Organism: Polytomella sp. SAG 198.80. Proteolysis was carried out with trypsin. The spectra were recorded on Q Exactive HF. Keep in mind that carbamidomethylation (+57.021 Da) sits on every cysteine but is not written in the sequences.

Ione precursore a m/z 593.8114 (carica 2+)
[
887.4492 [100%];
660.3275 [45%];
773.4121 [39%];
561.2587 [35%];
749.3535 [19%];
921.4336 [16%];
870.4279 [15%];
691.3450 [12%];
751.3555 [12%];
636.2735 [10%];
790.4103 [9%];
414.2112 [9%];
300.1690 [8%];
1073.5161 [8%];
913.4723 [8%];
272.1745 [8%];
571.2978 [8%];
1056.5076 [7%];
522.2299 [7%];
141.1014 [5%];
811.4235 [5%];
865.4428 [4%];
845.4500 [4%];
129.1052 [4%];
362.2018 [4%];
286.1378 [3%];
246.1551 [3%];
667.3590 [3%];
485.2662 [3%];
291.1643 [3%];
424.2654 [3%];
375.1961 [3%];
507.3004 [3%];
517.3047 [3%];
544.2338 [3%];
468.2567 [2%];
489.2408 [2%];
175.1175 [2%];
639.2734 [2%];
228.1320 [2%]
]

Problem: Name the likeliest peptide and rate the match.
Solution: LWNLVGEEAR [99%]

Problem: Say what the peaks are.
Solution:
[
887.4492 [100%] y8;
660.3275 [45%] y6;
773.4121 [39%] y7;
561.2587 [35%] y5;
749.3535 [19%] unassigned;
921.4336 [16%] unassigned;
870.4279 [15%] y8-NH3;
691.3450 [12%] unassigned;
751.3555 [12%] unassigned;
636.2735 [10%] unassigned;
790.4103 [9%] unassigned;
414.2112 [9%] b3;
300.1690 [8%] b2;
1073.5161 [8%] unassigned;
913.4723 [8%] unassigned;
272.1745 [8%] a2;
571.2978 [8%] unassigned;
1056.5076 [7%] y9-NH3;
522.2299 [7%] unassigned;
141.1014 [5%] unassigned;
811.4235 [5%] unassigned;
865.4428 [4%] unassigned;
845.4500 [4%] unassigned;
129.1052 [4%] unassigned;
362.2018 [4%] unassigned;
286.1378 [3%] internal VGE;
246.1551 [3%] y2;
667.3590 [3%] unassigned;
485.2662 [3%] unassigned;
291.1643 [3%] unassigned;
424.2654 [3%] unassigned;
375.1961 [3%] y3;
507.3004 [3%] unassigned;
517.3047 [3%] unassigned;
544.2338 [3%] y5-NH3;
468.2567 [2%] unassigned;
489.2408 [2%] unassigned;
175.1175 [2%] y1;
639.2734 [2%] unassigned;
228.1320 [2%] internal NL
]

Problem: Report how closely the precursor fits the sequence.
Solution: The theoretical m/z is 593.8144, which gives an error of -5.0 ppm.

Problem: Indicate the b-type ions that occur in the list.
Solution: b2 and b3.